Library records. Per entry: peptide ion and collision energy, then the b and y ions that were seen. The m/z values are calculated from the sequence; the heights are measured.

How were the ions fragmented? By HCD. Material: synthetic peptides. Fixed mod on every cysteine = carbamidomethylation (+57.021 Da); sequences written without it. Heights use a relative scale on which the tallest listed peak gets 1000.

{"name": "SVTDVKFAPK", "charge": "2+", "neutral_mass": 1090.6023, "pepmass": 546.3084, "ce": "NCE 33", "productMz": [147.113,187.108,244.166,288.155,295.687,315.203,345.221,402.734,403.182,453.258,462.271,502.251,502.792,590.366,630.346,689.434,777.414,804.461,848.451,905.509,1004.578], "y": [97,607,468,88,8,149,123,57,108,566,267,43,85,272,8,309,75,292,98,1000,8], "ion": ["y1","b2","y2","b3","y5(2+)","y3","y6(2+)","y7(2+)","b4","y8(2+)","y4","b5","y9(2+)","y5","b6","y6","b7","y7","b8","y8","y9"]}

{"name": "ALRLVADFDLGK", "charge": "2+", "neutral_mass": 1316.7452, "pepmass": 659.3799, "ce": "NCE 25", "productMz": [147.113,204.134,317.218,341.230,432.245,454.314,501.274,553.382,567.319,579.314,624.419,694.341,739.446,765.378,864.446,886.515,977.530,1001.541,1114.625,1171.647], "y": [179,495,695,41,73,16,55,75,18,420,53,44,532,70,20,67,44,1000,403,278], "ion": ["y1","y2","y3","b3","y4","b4","b9(2+)","b5","y10(2+)","y5","b6","y6","b7","y7","y8","b8","y9","b9","b10","b11"]}

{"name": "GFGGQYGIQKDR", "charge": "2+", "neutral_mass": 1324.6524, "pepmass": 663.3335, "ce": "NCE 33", "productMz": [175.119,205.097,262.119,290.146,319.140,358.706,418.241,440.238,447.199,504.267,532.778,546.299,561.289,576.278,610.262,634.823,659.383,667.283,716.405,780.367,879.468,908.426,1007.527,1064.548,1121.570,1151.548], "y": [386,247,148,164,89,42,226,127,59,50,214,414,619,13,40,139,163,20,1000,16,847,9,111,125,396,37], "ion": ["y1","b2","b3","y2","b4","y6(2+)","y3","y7(2+)","b5","y8(2+)","y9(2+)","y4","y10(2+)","b11(2+)","b6","y11(2+)","y5","b7","y6","b8","y7","b9","y8","y9","y10","b11"]}

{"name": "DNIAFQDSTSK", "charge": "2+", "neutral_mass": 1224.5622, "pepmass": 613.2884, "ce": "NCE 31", "productMz": [147.113,230.077,234.145,335.193,343.161,406.693,414.198,422.225,498.753,537.251,665.310,812.378,883.416,996.500], "y": [71,1000,45,43,307,35,95,119,26,130,202,583,822,124], "ion": ["y1","b2","y2","y3","b3","y7(2+)","b4","y4","y9(2+)","y5","y6","y7","y8","y9"]}

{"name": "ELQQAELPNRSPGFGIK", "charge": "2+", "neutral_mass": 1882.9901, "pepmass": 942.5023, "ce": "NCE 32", "productMz": [147.113,243.134,260.197,317.218,371.193,464.287,499.251,521.308,536.799,570.288,593.341,618.361,657.862,693.380,699.331,705.393,757.410,784.397,812.415,821.439,861.494,869.450,877.981,975.537,1072.590,1179.612,1185.674,1266.644,1314.716,1385.754,1420.718,1513.812,1567.786,1624.808,1641.871,1737.892], "y": [233,98,72,236,192,69,123,29,41,200,48,275,25,53,155,78,74,25,119,149,55,31,83,40,1000,61,327,108,265,274,48,140,53,71,16,16], "ion": ["y1","b2","y2","y3","b3","y4","b4","y5","y10(2+)","b5","y11(2+)","y6","y12(2+)","y13(2+)","b6","y7","y14(2+)","b14(2+)","b7","y15(2+)","y8","b16(2+)","y16(2+)","y9","y10","b10","y11","b11","y12","y13","b13","y14","b14","b15","y15","b16"]}

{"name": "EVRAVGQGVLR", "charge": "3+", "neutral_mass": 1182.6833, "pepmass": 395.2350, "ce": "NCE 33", "productMz": [175.119,194.139,288.203,306.677,385.219,387.271,444.293,456.257,478.293,527.828,555.325,572.352,612.346,629.373,740.405,797.426,799.478], "y": [455,15,458,14,112,156,1000,150,111,34,407,93,602,341,18,49,12], "ion": ["y1","y3(2+)","y2","b6(2+)","b3","y3","y4","b4","y9(2+)","y10(2+)","b5","y5","b6","y6","b7","b8","y8"]}

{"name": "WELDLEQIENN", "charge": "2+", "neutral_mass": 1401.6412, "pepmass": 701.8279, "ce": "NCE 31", "productMz": [133.061,247.104,316.129,376.146,429.213,489.230,544.240,617.289,657.324,786.367,914.425,1027.510], "y": [924,1000,716,308,284,126,473,122,283,267,481,179], "ion": ["y1","y2","b2","y3","b3","y4","b4","y5","b5","b6","b7","b8"]}

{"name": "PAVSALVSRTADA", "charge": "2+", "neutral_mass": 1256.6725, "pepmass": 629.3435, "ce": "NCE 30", "productMz": [169.097,205.082,268.166,276.119,355.198,377.167,416.730,426.235,441.264,491.788,495.764,527.306,533.268,539.319,545.299,584.820,620.300,638.387,719.368,725.419,832.452,881.520,903.489,982.568,990.521,1053.605,1089.590,1160.627], "y": [1000,54,464,10,166,16,6,185,34,52,5,43,68,162,6,151,346,47,431,12,436,28,292,15,764,30,387,163], "ion": ["b2","y2","b3","y3","b4","y4","y8(2+)","b5","b9(2+)","b10(2+)","y10(2+)","b11(2+)","y5","b6","y11(2+)","b12(2+)","y6","b7","y7","b8","y8","b9","y9","b10","y10","b11","y11","y12"]}

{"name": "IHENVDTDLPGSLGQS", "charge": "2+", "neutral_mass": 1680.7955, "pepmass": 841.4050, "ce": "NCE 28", "productMz": [106.050,234.108,251.150,291.130,380.193,404.214,462.707,491.246,494.236,519.249,548.267,567.775,593.304,596.286,639.802,645.320,696.344,708.331,724.854,758.404,788.884,809.379,873.431,924.406,974.479,1037.490,1134.543,1191.564,1278.596,1391.680,1448.702], "y": [8,112,87,99,76,67,23,24,51,19,30,15,145,12,51,1000,11,98,13,57,11,45,4,385,4,808,25,45,88,72,63], "ion": ["y1","y2","b2","y3","b3","y4","b8(2+)","y5","b4","b9(2+)","y6","b10(2+)","b5","b11(2+)","b12(2+)","y7","b13(2+)","b6","b14(2+)","y8","b15(2+)","b7","y9","b8","y10","b9","b10","b11","b12","b13","b14"]}

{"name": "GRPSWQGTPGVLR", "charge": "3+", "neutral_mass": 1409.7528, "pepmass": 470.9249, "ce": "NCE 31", "productMz": [175.119,214.130,271.176,288.203,292.651,311.183,321.700,356.680,385.191,387.271,398.215,435.714,444.293,484.241,541.346,584.294,642.393,699.415,712.353,769.374,827.473,870.422], "y": [80,66,344,32,83,7,8,82,57,26,87,77,200,8,1000,159,33,224,95,121,15,58], "ion": ["y1","b2","y5(2+)","y2","b5(2+)","b3","y6(2+)","b6(2+)","b7(2+)","y3","b4","b8(2+)","y4","b9(2+)","y5","b5","y6","y7","b6","b7","y8","b8"]}

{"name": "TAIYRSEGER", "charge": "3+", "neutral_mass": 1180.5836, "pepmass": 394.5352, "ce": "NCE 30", "productMz": [173.092,175.119,361.183,367.183,448.715,505.257,540.775,577.258], "y": [102,108,47,41,413,1000,479,66], "ion": ["b2","y1","y3","y6(2+)","y7(2+)","y8(2+)","y9(2+)","y5"]}

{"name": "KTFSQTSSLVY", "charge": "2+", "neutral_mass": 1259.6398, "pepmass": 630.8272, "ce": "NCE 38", "productMz": [182.081,230.150,281.150,296.658,347.182,377.218,464.250,592.309,693.357,780.389,867.421,980.505,1079.573], "y": [1000,43,245,26,72,66,46,209,132,83,452,322,33], "ion": ["y1","b2","y2","b5(2+)","b6(2+)","b3","b4","b5","b6","b7","b8","b9","b10"]}

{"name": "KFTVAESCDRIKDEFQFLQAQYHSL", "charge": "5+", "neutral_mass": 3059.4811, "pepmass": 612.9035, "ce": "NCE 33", "productMz": [110.071,132.102,219.134,274.166,276.171,324.161,338.687,356.193,359.680,377.218,423.709,476.287,480.251,517.593,519.256,547.324,560.607,585.290,597.782,609.630,647.315,652.316,654.324,676.366,701.339,718.352,739.033,763.398,775.885,781.719,805.398,813.383,840.406,846.410,913.941,959.495,977.970,1038.456,1051.504,1108.046], "y": [696,131,132,18,373,93,23,1000,132,132,41,239,14,38,635,146,75,45,186,215,497,274,299,108,386,854,88,38,129,30,20,45,149,241,204,24,133,29,64,29], "ion": ["immonium H","y1","y2","b5(2+)","b2","y5(2+)","b6(2+)","y3","y6(2+)","b3","y7(2+)","b4","y8(2+)","b13(3+)","y4","b5","b14(3+)","y14(3+)","b10(2+)","b15(3+)","y5","b16(3+)","b11(2+)","b6","b17(3+)","y6","b18(3+)","b7","b13(2+)","b19(3+)","b20(3+)","y13(2+)","b14(2+)","y7","b15(2+)","y8","b16(2+)","b9","b17(2+)","b18(2+)"]}